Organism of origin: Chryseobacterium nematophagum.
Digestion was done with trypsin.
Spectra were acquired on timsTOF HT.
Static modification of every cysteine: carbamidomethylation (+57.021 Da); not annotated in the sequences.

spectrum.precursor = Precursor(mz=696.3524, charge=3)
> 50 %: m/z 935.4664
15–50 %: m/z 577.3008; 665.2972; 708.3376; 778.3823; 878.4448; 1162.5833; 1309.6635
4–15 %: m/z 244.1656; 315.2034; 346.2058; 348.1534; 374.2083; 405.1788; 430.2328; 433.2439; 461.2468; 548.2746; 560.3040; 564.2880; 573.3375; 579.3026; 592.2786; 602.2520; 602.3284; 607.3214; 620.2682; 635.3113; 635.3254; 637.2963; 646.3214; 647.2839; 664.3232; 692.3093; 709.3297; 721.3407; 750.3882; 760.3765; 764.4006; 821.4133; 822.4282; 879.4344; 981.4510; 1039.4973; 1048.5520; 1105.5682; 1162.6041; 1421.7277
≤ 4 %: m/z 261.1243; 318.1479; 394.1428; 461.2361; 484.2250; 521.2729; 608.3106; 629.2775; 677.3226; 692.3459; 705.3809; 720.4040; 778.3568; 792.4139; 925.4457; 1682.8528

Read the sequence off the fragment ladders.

Precursor record: m/z 696.3524 | charge 3+ | neutral mass 2086.035 Da.

We read the y series from the C-terminus, starting from water plus a proton (19.018):
y2 244.1656: +225.1478 = tentatively K + P, order unknown
y3 315.2034: +71.0378 = A
y4 430.2328: +115.0294 = D
y5 577.3008: +147.0680 = F
y6 708.3376: +131.0368 = M
y7 821.4133: +113.0757 = L/I
y8 878.4448: +57.0315 = G
y9 935.4664: +57.0216 = G
y10 1048.5520: +113.0856 = L/I
y11 1105.5682: +57.0162 = G
y12 1162.5833: +57.0151 = G
y13 1309.6635: +147.0802 = F
y? 1682.8528: +373.1893 = an unresolved gap
Remainder from the last y ion to MH+: 404.19 = an unresolved gap

b-ion series, N-terminus onward, starting at 1.007 (a proton):
b? 318.1479: +317.1406 = an unresolved gap
b? 405.1788: +87.0309 = S
b? 665.2972: +260.1184 = tentatively L/I + M(+15.99), or P + Y, order unknown
b? 778.3823: +113.0851 = L/I
b? 925.4457: +147.0634 = F
b? 1039.4973: +114.0516 = tentatively N, or G + G

Partial sequence: {317.1406}S{260.1184}LFGGLGGLMFDA{225.1478}. Leu and Ile weigh the same, so both are written L.

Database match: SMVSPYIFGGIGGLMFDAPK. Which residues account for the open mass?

317.1406 Da is SMV, whose residues add up to 317.141.
260.1184 Da is PY, whose residues add up to 260.116.
225.1478 Da is PK, whose residues add up to 225.148.
Whole peptide: calculated 2086.027 Da, measured 2086.035.

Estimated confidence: high, 99%
Peak labels: y2 = 244.1656, int PY = 261.1243, y3 = 315.2034, b3 = 318.1479, int SPY = 348.1534, int PYI = 374.2083, int MFD = 394.1428, b4 = 405.1788, y4 = 430.2328, b5-18 = 484.2250, int PYIF = 521.2729, y5 = 577.3008, y13-18^2 = 646.3214, b6-18 = 647.2839, b6 = 665.2972, y6 = 708.3376, a7 = 750.3882, b7-18 = 760.3765, b7 = 778.3823, y7 = 821.4133, y8 = 878.4448, b8 = 925.4457, y9 = 935.4664, b10 = 1039.4973, y10 = 1048.5520, y11 = 1105.5682, y12 = 1162.5833, y13 = 1309.6635, y16 = 1682.8528